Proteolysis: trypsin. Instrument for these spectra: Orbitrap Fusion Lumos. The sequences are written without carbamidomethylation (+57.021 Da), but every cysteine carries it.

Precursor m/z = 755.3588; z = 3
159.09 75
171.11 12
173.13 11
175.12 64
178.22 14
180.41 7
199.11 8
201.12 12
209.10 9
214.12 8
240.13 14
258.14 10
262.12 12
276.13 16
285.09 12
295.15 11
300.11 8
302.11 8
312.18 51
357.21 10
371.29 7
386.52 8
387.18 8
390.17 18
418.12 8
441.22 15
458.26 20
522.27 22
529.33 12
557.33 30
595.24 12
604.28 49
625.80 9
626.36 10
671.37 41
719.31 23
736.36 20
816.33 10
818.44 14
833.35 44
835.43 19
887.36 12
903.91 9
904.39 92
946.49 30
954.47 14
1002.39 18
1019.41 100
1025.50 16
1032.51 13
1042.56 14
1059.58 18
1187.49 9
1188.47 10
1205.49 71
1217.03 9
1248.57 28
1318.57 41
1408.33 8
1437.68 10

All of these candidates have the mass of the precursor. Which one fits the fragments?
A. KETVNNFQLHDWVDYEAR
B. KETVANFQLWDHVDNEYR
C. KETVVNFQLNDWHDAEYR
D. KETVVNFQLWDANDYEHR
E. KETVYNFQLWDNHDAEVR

D
Number of matched b and y ions: 4 for A, 4 for B, 11 for C, 18 for D and 5 for E.

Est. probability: 99%
Peaks accounted for: 175.12 y(1)+ +R; 312.18 y(2)+ +H; 441.22 y(3)+ +E; 604.28 y(4)+ +Y; 719.31 y(5)+ +D; 833.35 y(6)+ +N; 904.39 y(7)+ +A; 1019.41 y(8)+ +D; 1205.49 y(9)+ +W; 1318.57 y(10)+ +L; 903.91 y(14)++; 258.14 b(2)+ +KE; 458.26 b(4)+ +TV; 557.33 b(5)+ +V; 671.37 b(6)+ +N; 818.44 b(7)+ +F; 946.49 b(8)+ +Q; 1059.58 b(9)+ +L; 295.15 y(2)-NH3+; 816.33 y(6)-NH3+; 887.36 y(7)-NH3+; 1002.39 y(8)-NH3+; 1187.49 y(9)-H2O+; 1188.47 y(9)-NH3+; 240.13 b(2)-H2O+; 1042.56 b(9)-NH3+; 529.33 a(5)+; 173.13 internal-TV-CO; 201.12 internal-TV; 214.12 internal-VN; 262.12 internal-NF; 276.13 internal-FQ; 302.11 internal-WD; 390.17 internal-NFQ; 159.09 imm(W)